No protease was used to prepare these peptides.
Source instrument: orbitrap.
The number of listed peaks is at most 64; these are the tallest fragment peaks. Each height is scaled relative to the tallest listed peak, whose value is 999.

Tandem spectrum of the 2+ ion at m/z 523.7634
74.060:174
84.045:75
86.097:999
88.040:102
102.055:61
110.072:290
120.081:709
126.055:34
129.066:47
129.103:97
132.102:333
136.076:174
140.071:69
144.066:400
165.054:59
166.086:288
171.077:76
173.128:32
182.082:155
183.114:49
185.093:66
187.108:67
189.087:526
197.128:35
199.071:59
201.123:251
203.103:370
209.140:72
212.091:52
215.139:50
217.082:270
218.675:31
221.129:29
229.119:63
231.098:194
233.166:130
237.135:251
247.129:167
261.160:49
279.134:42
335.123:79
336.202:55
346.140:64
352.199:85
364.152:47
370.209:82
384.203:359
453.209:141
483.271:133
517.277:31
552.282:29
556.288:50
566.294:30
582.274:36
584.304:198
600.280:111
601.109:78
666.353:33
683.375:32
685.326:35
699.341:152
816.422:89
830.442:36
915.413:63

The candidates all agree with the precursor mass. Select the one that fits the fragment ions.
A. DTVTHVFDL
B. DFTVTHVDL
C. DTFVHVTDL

Option C: DTFVHVTDL.

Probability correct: 99%
Interpreted peaks:
m/z 86.097: Imm-L/I
m/z 120.081: Imm-F
m/z 189.087: a2
m/z 384.203: int FVH
m/z 132.102: y1
m/z 110.072: Imm-H
m/z 217.082: b2
m/z 201.123: int VT
m/z 237.135: int VH
m/z 584.304: y5
m/z 74.060: Imm-T
m/z 247.129: y2
m/z 699.341: b6
m/z 453.209: int HVTD
m/z 483.271: int FVHV
m/z 600.280: b5
m/z 88.040: a1
m/z 209.140: int VH-CO
m/z 346.140: b3-H2O
m/z 229.119: y2-H2O
m/z 915.413: b8
m/z 199.071: b2-H2O
m/z 336.202: int VHV
m/z 183.114: int VT-H2O
m/z 364.152: b3
m/z 582.274: b5-H2O
m/z 830.442: y7
m/z 173.128: int VT-CO
m/z 683.375: y6
m/z 566.294: y5-H2O